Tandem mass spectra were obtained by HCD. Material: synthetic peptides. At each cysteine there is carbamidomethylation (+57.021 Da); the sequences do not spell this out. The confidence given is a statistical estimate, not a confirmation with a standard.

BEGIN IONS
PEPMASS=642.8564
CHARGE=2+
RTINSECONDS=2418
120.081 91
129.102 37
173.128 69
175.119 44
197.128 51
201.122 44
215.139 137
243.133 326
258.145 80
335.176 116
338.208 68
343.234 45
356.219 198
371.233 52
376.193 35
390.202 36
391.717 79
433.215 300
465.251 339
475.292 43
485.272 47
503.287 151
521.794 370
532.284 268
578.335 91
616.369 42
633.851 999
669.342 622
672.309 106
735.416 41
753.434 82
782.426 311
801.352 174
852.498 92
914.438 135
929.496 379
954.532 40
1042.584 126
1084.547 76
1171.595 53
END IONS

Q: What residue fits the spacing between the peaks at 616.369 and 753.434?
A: Observed 137.065, residue mass 137.059, matched to histidine (H).

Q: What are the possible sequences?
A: ELIFLHVGSNR
Estimated probability: 99%

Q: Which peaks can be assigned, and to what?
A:
mz,ion
633.851,parent-H2O(2+)
669.342,y6
929.496,y8
521.794,y9(2+)
465.251,y8(2+)
243.133,b2
782.426,y7
433.215,y4
532.284,y5
356.219,b3
503.287,b4
215.139,a2
1042.584,y9
335.176,y6(2+)
852.498,b7
120.081,Imm-F
578.335,y10(2+)
753.434,b6
391.717,y7(2+)
338.208,b3-H2O
485.272,b4-H2O
175.119,y1
475.292,a4
616.369,b5
735.416,b6-H2O
376.193,y3

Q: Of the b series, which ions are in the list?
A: b2, b3, b4, b5, b6 and b7.

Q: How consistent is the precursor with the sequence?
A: A theoretical m/z of 642.8566 puts the error at -0.3 ppm.

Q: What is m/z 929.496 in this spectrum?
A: m/z: 929.496 | Ion: y8 | Description: the last 8 residues (FLHVGSNR), charge 1+